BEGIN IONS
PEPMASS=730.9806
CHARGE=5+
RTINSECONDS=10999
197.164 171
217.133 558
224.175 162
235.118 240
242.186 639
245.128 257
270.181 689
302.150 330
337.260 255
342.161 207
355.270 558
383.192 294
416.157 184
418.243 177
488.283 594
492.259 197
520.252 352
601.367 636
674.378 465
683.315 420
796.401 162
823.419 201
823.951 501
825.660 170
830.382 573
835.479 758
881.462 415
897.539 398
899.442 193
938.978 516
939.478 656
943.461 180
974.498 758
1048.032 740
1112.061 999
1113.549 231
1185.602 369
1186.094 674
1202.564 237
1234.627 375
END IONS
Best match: LKLPGIDHYFPFGAFADDALDRNELPHIALER
Match confidence: 0.90
Mods: none
Calculated mass: 3649.8682 Da
Backbone bonds with an ion: 13 of 31
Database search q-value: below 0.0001
Species: Chlorobaculum tepidum
Ions assigned: 217.133 = internal FP-CO; 224.175 = b2-H2O; 235.118 = internal PH; 242.186 = b2; 245.128 = internal FP; 302.150 = internal PFG; 337.260 = b3-H2O; 355.270 = b3; 383.192 = internal PGID; 416.157 = internal DHY; 418.243 = y7++; 488.283 = y4; 520.252 = internal PGIDH; 601.367 = y5; 674.378 = y11++; 683.315 = internal PGIDHY; 823.951 = y14++; 835.479 = y7; 881.462 = y15++; 938.978 = y16++; 939.478 = b25+++; 974.498 = y17++; 1048.032 = y18++; 1112.061 = y20++; 1185.602 = y21++; 1186.094 = y21++ isotope

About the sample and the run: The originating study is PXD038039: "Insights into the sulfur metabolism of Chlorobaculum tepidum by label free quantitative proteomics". The sample derives from Chlorobaculum tepidum TLS. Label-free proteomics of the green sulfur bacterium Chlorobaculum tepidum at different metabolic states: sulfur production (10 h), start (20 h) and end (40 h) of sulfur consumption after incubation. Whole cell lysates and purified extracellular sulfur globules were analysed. Recorded for this sample: material: whole cell lysate; time: 40 hours post incubation. The protease here was trypsin. Ion dissociation was performed by HCD.